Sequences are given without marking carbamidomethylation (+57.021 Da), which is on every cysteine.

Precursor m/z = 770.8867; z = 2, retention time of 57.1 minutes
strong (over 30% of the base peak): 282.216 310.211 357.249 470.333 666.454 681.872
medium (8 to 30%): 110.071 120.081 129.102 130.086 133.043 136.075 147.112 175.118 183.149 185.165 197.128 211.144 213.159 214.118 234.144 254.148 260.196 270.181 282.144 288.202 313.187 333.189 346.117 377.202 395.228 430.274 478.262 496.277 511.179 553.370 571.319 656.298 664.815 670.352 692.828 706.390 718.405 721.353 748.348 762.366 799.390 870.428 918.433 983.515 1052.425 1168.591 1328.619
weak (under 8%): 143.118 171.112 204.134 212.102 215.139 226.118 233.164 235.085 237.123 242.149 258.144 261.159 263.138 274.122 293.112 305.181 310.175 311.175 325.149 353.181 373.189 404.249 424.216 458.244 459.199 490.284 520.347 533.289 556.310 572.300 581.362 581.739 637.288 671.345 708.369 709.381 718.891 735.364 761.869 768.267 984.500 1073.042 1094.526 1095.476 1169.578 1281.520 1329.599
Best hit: VLCGQLAEHEGISK
Confidence in the match: 90%
Formula: C65H109N19O22S
Calculated mass: 1539.7715 Da
Error: -8.2 ppm
Matched intensity: 26%
Bonds covered: 11 of 13
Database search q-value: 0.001
Source protein: Regulator of microtubule dynamics protein 3 (Rmdn3, Q3UJU9)
Precursor neutral mass: 1539.759 Da
Specificity: one end was not made by the enzyme
Stretches of unproven order: G4-Q5, G11-I12
Peak assignments: 147.112 y1, 234.144 y2, 404.249 y4, 533.289 y5, 670.352 y6, 799.390 y7, 870.428 y8, 983.515 y9, 1168.591 y11, 1328.619 y12, 664.815 y12++, 721.353 y13++, 213.159 b2, 373.189 b3, 671.345 b6, 129.102 y1-H2O, 130.086 y1-NH3, 656.298 y12-NH3++, 185.165 a2, 258.144 GIS internal, 313.187 QLA internal, 346.117 CGQ internal, 459.199 LCGQ internal, 110.071 Imm-H, 133.043 Imm-C(cam)

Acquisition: organism=Mus musculus. Sample conditions: genotype: wild type. The protease here was trypsin. Fragment spectra were generated by HCD and measured on Q Exactive Plus.